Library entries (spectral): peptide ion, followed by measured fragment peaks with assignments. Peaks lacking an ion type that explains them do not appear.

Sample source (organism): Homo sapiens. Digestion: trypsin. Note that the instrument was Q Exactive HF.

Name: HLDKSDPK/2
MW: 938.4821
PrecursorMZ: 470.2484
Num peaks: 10
110.0717 34 immonium H
129.1024 45 y1-H2O+
147.1130 29 y1+
223.1552 35 a2+
226.1551 14 y2-H2O+
244.1655 100 y2+
251.1495 37 b2+
366.1732 10 b3+
446.1863 12 int. DKSD
696.3305 35 b6+
Probability correct: 99%

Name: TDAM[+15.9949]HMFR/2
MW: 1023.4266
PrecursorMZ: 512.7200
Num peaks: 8
110.0716 100 immonium H
120.0806 20 immonium F
175.1196 20 y1+
217.0810 19 b2+
288.1160 13 b3+
322.1843 14 y2+
453.2281 18 y3+
590.2875 21 y4+
Probability correct: 99%

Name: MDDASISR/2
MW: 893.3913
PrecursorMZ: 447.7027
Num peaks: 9
104.0533 94 immonium M
175.1188 56 y1+
219.0797 19 a2+
247.0762 15 b2+
362.1025 10 b3+
462.2669 18 y4+
533.3017 65 y5+
648.3292 84 y6+
763.3563 100 y7+
Probability correct: 99%

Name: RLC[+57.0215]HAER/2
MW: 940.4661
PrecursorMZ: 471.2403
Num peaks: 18
110.0717 21 immonium H
112.0873 12 immonium R-NH3
157.1089 10 y1-H2O+
158.0926 6 y1-NH3+
175.1190 100 y1+
284.1436 24 b4++
384.1839 9 b6++
462.2361 12 prec-H2O++
462.7270 89 prec-NH3++
512.2606 6 y4+
610.3238 6 a5+
621.3024 7 b5-NH3+
638.3224 6 b5+
672.2972 17 y5+
739.3677 9 a6+
750.3278 9 b6-NH3+
767.3607 27 b6+
785.3721 30 y6+
Probability correct: 99%